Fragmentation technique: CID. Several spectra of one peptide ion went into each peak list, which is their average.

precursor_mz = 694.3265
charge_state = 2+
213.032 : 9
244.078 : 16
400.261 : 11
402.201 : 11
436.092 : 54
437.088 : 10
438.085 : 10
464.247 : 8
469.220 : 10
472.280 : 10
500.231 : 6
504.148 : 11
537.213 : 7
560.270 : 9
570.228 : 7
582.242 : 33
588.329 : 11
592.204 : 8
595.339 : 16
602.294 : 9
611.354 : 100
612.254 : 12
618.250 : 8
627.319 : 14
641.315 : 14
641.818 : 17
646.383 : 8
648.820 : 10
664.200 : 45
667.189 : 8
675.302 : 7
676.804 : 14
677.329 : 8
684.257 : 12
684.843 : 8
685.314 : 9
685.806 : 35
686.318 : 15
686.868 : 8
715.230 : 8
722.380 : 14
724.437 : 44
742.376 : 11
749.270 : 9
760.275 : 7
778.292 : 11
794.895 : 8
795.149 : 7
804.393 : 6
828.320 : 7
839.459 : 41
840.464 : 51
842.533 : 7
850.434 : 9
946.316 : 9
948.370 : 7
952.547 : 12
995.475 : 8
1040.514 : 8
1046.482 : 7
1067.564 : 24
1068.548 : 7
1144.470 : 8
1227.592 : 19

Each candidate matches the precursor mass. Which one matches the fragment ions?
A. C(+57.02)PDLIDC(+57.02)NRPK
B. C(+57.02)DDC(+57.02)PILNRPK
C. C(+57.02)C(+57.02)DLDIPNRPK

C, i.e. C(+57.02)C(+57.02)DLDIPNRPK. Matching the b and y ions to the spectrum gives 3 for A, 3 for B and 10 for C.

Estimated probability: 99%
Matched peaks:
| m/z | ion |
|---|---|
| 400.26 | y3 +RPK |
| 611.35 | y5 +PN |
| 724.44 | y6 +I |
| 839.46 | y7 +D |
| 952.55 | y8 +L |
| 1067.56 | y9 +D |
| 1227.59 | y10 +C(+57.02) |
| 436.09 | b3 +C(+57.02)C(+57.02)D |
| 664.20 | b5 +LD |
| 1144.47 | b9 |
| 612.25 | b10-H2O²⁺ |
| 685.31 | parent-H2O²⁺ |
| 685.81 | parent-NH3²⁺ |
| 437.09 | b3 isotope |
| 686.32 | parent-NH3²⁺ isotope |